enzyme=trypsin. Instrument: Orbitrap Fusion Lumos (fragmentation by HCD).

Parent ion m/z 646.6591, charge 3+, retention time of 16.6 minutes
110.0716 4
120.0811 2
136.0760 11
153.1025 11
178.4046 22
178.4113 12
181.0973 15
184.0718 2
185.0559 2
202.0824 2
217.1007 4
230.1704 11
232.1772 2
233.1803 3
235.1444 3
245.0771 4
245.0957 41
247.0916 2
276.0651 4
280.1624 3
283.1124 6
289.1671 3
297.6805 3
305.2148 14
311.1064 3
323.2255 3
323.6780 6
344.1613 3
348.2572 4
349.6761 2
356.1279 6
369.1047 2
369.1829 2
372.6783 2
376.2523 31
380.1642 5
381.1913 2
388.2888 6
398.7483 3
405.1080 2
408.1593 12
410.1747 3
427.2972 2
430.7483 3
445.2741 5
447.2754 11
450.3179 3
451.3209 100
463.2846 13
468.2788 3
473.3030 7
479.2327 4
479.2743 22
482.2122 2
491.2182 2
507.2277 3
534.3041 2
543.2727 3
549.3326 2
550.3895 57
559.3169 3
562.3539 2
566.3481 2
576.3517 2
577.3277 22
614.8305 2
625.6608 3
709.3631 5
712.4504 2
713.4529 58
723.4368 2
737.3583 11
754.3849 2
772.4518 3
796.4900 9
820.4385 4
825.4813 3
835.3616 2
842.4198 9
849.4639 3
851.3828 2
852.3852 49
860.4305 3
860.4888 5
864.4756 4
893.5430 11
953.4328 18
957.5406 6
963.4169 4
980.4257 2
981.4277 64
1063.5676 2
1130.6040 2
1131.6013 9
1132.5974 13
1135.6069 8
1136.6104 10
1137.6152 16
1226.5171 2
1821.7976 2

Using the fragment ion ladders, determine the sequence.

At charge 3+, a precursor m/z of 646.6591 gives a neutral mass of 1936.955 Da.

The y ladder begins at 19.018 (water plus a proton) and is read from the C-terminus:
y1 451.3209: +432.3031 = K(+304.21)
y2 550.3895: +99.0686 = V
y3 713.4529: +163.0634 = Y
y4 860.4888: +147.0359 = M(+15.99)
y5 957.5406: +97.0518 = P
Final y -> MH+: 980.42 = residues not identified by this step

Start at 1.007 (a proton) and follow the b series from the N-terminus:
b1 376.2523: +375.2450 = A with the terminal +304.21
b2 463.2846: +87.0323 = S
b3 577.3277: +114.0431 = N
b4 737.3583: +160.0306 = C(+57.02)
b5 852.3852: +115.0269 = D
b6 981.4277: +129.0425 = E

The spectrum is assigned to (tmtpro)-ASNC(cam)DEPM(ox)YVK(tmtpro), calculated mass 1936.952 Da.

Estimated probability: 99%
Fragment matches:
ion	m/z
imm(Y)	136.0760
internal SN-H2O	184.0718
internal SN	202.0824
internal PM(ox)-CO	217.1007
internal DE	245.0771
internal PM(ox)	245.0957
internal C(cam)D	276.0651
internal M(ox)Y-CO	283.1124
intact tag	305.2148
internal M(ox)Y	311.1064
a1	348.2572
b1	376.2523
y4-CH4SO²⁺	398.7483
internal C(cam)DE	405.1080
internal PM(ox)Y	408.1593
internal M(ox)YV	410.1747
y4²⁺	430.7483
b2-H2O	445.2741
y5-CH4SO²⁺	447.2754
y1	451.3209
b2	463.2846
y5²⁺	479.2743
internal PM(ox)YV	507.2277
a3	549.3326
y2	550.3895
b3-H2O	559.3169
b3	577.3277
a4	709.3631
y3	713.4529
b4	737.3583
y4-CH4SO	796.4900
b5-NH3	835.3616
b5	852.3852
y4	860.4888
y5-CH4SO	893.5430
a6	953.4328
y5	957.5406
b6-H2O	963.4169
b6	981.4277
y7-CH4SO	1137.6152